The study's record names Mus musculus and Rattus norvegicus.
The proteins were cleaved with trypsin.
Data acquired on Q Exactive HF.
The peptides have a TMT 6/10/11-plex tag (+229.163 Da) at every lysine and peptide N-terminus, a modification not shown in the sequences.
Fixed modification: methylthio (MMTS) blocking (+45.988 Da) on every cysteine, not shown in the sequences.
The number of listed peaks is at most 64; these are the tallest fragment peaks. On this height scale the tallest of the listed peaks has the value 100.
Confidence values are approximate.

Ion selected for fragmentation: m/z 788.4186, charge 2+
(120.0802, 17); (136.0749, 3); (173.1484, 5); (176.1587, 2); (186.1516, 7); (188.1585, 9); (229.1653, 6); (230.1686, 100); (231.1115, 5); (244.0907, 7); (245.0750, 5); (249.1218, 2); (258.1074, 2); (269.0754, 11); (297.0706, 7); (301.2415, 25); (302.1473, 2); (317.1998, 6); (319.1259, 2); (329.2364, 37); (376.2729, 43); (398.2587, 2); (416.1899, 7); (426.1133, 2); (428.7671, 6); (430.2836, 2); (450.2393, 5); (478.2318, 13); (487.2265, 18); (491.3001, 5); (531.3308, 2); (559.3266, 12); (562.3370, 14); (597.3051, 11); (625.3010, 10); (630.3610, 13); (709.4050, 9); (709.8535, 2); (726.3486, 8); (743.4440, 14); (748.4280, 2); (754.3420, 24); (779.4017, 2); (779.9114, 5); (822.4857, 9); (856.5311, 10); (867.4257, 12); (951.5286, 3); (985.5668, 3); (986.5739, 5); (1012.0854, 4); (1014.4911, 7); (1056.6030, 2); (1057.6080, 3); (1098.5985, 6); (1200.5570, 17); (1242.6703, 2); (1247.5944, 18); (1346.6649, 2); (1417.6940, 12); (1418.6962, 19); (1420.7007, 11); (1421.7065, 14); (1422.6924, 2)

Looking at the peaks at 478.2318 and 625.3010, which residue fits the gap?
Measured gap 147.0692 versus residue mass 147.0684: a match to phenylalanine (F).

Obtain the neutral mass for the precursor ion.
The expression (m/z − 1.00728) × 2 evaluates to 1574.823 Da.

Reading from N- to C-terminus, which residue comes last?
Lysine (K).

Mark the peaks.
376.2729 = y1 +K; 491.3001 = y2 +D; 562.3370 = y3 +A; 709.4050 = y4 +F; 822.4857 = y5 +L; 951.5286 = y6 +E; 1098.5985 = y7 +F; 1247.5944 = y8 +C; 329.2364 = b1 +V; 478.2318 = b2 +C; 625.3010 = b3 +F; 754.3420 = b4 +E; 867.4257 = b5 +L; 1014.4911 = b6 +F; 1200.5570 = b8 +AD; 301.2415 = a1; 450.2393 = a2; 597.3051 = a3; 726.3486 = a4; 269.0754 = CF-CO internal; 297.0706 = CF internal; 426.1133 = CFE internal; 120.0802 = Imm-F; 230.1686 = cleaved tag

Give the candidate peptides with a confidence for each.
{"VCFELFADK": "firm, 99%"}

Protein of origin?
Peptidyl-prolyl cis-trans isomerase A (Ppia, P10111, Rattus norvegicus), residues 20 to 28; the same sequence is also encoded elsewhere (other genes: 1).

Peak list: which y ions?
y1, y2, y3, y4, y5, y6, y7 and y8.

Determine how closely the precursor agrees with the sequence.
The error is -1.0 ppm, given a calculated m/z of 788.4194.